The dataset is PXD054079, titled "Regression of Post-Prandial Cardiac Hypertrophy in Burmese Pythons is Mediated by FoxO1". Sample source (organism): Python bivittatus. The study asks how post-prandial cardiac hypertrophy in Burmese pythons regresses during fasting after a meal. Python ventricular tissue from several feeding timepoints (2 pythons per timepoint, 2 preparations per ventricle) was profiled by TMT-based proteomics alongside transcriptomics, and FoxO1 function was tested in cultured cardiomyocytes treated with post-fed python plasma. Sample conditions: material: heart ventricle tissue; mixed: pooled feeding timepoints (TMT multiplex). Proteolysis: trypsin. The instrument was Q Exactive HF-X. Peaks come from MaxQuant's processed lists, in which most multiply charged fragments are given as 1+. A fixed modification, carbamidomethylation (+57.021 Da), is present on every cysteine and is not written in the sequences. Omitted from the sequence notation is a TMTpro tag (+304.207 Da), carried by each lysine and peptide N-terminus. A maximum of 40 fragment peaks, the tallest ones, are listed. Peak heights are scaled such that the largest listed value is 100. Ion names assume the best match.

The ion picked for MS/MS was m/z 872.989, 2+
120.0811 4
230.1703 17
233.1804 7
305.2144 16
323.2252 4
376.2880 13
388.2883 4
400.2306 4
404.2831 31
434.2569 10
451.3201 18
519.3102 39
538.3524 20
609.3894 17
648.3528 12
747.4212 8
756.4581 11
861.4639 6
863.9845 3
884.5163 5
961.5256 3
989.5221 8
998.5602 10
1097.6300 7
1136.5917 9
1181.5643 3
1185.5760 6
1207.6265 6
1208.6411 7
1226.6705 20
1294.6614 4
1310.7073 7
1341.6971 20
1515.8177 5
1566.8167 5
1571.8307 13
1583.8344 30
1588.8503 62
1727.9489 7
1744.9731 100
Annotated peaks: [(451.32, "y1+"), (538.35, "y2+"), (609.39, "y3+"), (756.46, "y4+"), (884.52, "y5+"), (998.56, "y6+"), (1097.63, "y7+"), (1226.67, "y8+"), (1341.70, "y9+"), (404.28, "b1+"), (519.31, "b2+"), (648.35, "b3+"), (747.42, "b4+"), (861.46, "b5+"), (989.52, "b6+"), (1136.59, "b7+"), (1207.63, "b8+"), (1294.66, "b9+"), (376.29, "a1+"), (961.53, "a6+"), (863.98, "precursor-H2O++"), (1744.97, "precursor+"), (120.08, "F immonium"), (305.21, "tag ion")]
Call: VN[Deamidated]EVNQFASK (confidence 0.99)
Mods: deamidation on N2 | Chemical formula: C65[13C]14H127N15[15N]4O24 | Calculated mass: 1743.9652 Da | Cleavages seen: 9 of 9 | Taxon: Python bivittatus